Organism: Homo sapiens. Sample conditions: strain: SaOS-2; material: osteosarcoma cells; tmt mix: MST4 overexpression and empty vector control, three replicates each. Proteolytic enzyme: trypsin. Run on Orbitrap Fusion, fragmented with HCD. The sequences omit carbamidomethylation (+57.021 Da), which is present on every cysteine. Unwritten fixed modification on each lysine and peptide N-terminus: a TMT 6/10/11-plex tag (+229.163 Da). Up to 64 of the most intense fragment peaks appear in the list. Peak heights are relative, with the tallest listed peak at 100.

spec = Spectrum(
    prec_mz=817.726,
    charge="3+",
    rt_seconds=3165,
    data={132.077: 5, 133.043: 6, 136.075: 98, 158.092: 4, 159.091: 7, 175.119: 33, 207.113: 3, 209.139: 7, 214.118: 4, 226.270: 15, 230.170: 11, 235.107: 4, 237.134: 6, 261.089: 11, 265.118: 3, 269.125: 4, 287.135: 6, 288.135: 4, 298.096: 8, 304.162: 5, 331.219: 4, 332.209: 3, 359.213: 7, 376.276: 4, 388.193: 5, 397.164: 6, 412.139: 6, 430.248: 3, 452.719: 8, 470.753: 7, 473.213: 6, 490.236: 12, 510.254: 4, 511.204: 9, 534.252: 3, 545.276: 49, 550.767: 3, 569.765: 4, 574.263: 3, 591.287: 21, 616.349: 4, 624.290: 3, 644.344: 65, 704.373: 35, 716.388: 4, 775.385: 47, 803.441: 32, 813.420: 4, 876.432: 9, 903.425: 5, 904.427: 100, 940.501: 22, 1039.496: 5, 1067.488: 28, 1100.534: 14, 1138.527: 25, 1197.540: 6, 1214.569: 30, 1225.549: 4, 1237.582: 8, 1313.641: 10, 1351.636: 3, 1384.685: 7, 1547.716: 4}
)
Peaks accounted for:
| m/z | ion |
|---|---|
| 175.119 | y1 +R |
| 304.162 | y2 +E |
| 490.236 | y3 +W |
| 591.287 | y4 +T |
| 704.373 | y5 +I |
| 803.441 | y6 +V |
| 940.501 | y7 +H |
| 470.753 | y7^2 |
| 1100.534 | y8 +C |
| 550.767 | y8^2 |
| 1214.569 | y9 +N |
| 1313.641 | y10 +V |
| 1384.685 | y11 +A |
| 359.213 | b1 +E |
| 430.248 | b2 +A |
| 545.276 | b3 +D |
| 644.344 | b4 +V |
| 775.385 | b5 +M |
| 904.427 | b6 +E |
| 1067.488 | b7 +Y |
| 1138.527 | b8 +A |
| 1351.636 | b10 +VN |
| 158.092 | y1-NH3 |
| 287.135 | y2-NH3 |
| 473.213 | y3-NH3 |
| 574.263 | y4-NH3 |
| 1197.540 | y9-NH3 |
| 331.219 | a1 |
| 616.349 | a4 |
| 876.432 | a6 |
| 1039.496 | a7 |
| 207.113 | int YA-CO |
| 209.139 | int HV-CO |
| 214.118 | int VN |
| 235.107 | int YA |
| 237.134 | int HV |
| 261.089 | int ME |
| 288.135 | int TW |
| 298.096 | int CH |
| 397.164 | int CHV |
| 412.139 | int NCH |
| 511.204 | int VNCH |
| 133.043 | imm. C(cam) |
| 136.075 | imm. Y |
| 159.091 | imm. W |
| 230.170 | cleaved tag |
Proposed peptide: EADVMEYAVNCHVITWER [99%]
PTMs: only the fixed ones
Chemical formula: C104[13C]4H164N27[15N]O33S2
Calculated mass: 2450.1562 Da
Matched intensity: 90%
Cleavages seen: 17 of 17
Protein's organism: Homo sapiens
Residues whose order the peaks leave open: none